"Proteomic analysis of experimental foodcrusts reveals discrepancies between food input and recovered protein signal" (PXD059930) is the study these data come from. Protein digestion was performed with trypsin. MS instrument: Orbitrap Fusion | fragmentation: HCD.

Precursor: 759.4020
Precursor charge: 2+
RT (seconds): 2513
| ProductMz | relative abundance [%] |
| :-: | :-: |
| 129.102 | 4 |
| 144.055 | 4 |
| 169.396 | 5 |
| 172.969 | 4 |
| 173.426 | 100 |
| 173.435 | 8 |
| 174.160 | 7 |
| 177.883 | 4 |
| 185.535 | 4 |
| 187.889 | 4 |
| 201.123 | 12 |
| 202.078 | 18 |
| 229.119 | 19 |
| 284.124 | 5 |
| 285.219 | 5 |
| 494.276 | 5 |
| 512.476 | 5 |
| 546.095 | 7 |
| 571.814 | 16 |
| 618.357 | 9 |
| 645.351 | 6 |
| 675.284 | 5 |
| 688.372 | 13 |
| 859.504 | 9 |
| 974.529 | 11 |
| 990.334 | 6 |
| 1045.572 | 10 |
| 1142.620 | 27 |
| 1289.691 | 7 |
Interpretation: VEFPADQLSALTAR
Match probability: 0.90
Other contenders: none
Explained intensity: 38%
Peak assignments: y11 (1142.620) | b2 (229.119) | y11++ (571.814) | a2 (201.123) | y9 (974.529) | y10 (1045.572) | y8 (859.504) | y6 (618.357) | y12 (1289.691) | y12++ (645.351) | internal PAD (284.124)